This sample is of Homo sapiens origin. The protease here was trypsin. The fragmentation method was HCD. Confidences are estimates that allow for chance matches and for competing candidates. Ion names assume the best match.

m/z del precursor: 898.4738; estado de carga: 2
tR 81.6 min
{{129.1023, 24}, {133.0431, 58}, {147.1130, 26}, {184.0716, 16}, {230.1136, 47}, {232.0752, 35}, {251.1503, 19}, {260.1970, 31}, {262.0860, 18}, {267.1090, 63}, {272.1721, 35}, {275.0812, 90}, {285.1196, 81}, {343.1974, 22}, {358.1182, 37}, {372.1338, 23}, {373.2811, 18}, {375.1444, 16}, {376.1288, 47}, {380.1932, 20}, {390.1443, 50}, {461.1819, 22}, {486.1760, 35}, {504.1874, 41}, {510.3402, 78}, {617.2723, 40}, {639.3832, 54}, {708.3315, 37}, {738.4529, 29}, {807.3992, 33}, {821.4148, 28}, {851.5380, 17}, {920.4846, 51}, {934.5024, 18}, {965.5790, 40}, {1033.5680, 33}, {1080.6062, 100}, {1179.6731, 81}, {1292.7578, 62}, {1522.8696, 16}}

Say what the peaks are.
147.11 = y1, 260.20 = y2, 373.28 = y3, 510.34 = y4, 639.38 = y5, 738.45 = y6, 851.54 = y7, 965.58 = y8, 1080.61 = y9, 1179.67 = y10, 1292.76 = y11, 275.08 = b2, 376.13 = b3, 504.19 = b4, 617.27 = b5, 129.10 = y1-H2O, 358.12 = b3-H2O, 486.18 = b4-H2O, 230.11 = internal TQ, 251.15 = internal HI, 262.09 = internal C[Carbamidomethyl]T, 267.11 = internal EH, 343.20 = internal TQL, 372.13 = internal C[Carbamidomethyl]TQ-H2O, 380.19 = internal EHI, 390.14 = internal C[Carbamidomethyl]TQ, 133.04 = imm. C(cam)

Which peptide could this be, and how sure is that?
[Carbamyl]-AC[Carbamidomethyl]TQLVDNLVEHILK (prob. 99%)